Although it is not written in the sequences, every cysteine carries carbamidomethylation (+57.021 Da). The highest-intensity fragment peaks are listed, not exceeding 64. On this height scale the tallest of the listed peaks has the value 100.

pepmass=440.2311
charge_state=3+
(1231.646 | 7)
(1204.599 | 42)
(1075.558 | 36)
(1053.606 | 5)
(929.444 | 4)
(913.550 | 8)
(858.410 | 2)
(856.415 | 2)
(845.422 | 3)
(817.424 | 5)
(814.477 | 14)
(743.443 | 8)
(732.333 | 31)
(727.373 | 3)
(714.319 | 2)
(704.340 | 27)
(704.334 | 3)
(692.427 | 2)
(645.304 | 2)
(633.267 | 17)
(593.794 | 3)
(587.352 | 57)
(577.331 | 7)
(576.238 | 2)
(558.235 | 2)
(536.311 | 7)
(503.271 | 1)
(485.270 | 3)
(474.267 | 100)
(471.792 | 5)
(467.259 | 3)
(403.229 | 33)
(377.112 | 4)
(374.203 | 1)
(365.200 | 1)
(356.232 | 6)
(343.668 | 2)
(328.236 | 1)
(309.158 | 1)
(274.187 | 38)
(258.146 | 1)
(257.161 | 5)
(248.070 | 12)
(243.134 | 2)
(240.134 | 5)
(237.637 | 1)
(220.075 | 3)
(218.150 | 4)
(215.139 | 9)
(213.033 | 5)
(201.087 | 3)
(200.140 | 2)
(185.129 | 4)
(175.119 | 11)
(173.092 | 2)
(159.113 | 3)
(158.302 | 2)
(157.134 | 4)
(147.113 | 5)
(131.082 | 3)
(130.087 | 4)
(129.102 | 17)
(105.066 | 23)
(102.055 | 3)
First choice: SCEKAGVLAEVR
Probability correct: 99%
Mods: only the fixed ones
Theoretical neutral mass: 1317.6711 Da
Error: +0.3 ppm
Bonds covered: 11 of 11
Source protein: Small ribosomal subunit protein bS21 (rpsU, P68681)
Species: Escherichia coli
Measured neutral mass: 1317.671 Da
Stretches of unproven order: none
Ion assignments: 175.119: y1, 274.187: y2, 403.229: y3, 474.267: y4, 237.637: y4++, 587.352: y5, 743.443: y7, 814.477: y8, 471.792: y9++, 536.311: y10++, 1231.646: y11, 248.070: b2, 377.112: b3, 576.238: b5, 633.267: b6, 732.333: b7, 845.422: b8, 257.161: y2-NH3, 1053.606: y10-H2O, 558.235: b5-H2O, 714.319: b7-H2O, 220.075: a2, 704.340: a7, 817.424: a8, 157.134: int LA-CO, 173.092: int AE-CO, 185.129: int LA, 200.140: int KA, 201.087: int AE, 240.134: int EK-H2O, 258.146: int EK, 102.055: E immonium

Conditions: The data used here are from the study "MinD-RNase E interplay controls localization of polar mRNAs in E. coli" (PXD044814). The biological source of the sample is Escherichia coli. Sample conditions: strain: chi1488 (minicell-producing); material: minicells (cell poles); extract: anti-GFP pull-down of MS2-GFP-bound RNA, on-bead tryptic digest. Digestion was done with trypsin. For these measurements the instrument was Q Exactive Plus. Fragment peaks have been charge-reduced to 1+ wherever their charge could be determined.